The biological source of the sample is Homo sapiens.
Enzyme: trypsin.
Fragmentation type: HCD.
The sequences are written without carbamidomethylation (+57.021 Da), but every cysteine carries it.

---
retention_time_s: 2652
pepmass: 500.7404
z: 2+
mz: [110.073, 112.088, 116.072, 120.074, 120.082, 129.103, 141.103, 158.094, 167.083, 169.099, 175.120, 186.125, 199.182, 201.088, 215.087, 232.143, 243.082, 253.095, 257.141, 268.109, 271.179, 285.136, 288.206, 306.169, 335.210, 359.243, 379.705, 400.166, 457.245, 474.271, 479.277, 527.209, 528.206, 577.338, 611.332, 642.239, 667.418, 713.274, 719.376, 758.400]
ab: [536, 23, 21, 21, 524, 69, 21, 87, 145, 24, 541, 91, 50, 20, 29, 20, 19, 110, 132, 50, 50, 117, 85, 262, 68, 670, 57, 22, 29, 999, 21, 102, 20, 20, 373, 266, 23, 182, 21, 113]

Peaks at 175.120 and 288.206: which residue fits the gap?
The spacing of 113.086 matches leucine or isoleucine (L/I), whose residue mass is 113.084.

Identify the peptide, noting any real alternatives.
[Gln->pyro-Glu]-QMFHDALR
Est. probability: 99%

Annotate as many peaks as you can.
175.120 (y_1+), 288.206 (y_2+), 359.243 (y_3+), 474.271 (y_4+), 611.332 (y_5+), 306.169 (y_5++), 758.400 (y_6+), 379.705 (y_6++), 243.082 (b_2+), 527.209 (b_4+), 642.239 (b_5+), 713.274 (b_6+), 158.094 (y_1-NH3+), 271.179 (y_2-NH3+), 457.245 (y_4-NH3+), 215.087 (a_2+), 253.095 (int(HD)), 257.141 (int(FH-CO)), 285.136 (int(FH)), 400.166 (int(FHD)), 110.073 (Imm-H), 112.088 (Imm-R-NH3), 120.082 (Imm-F)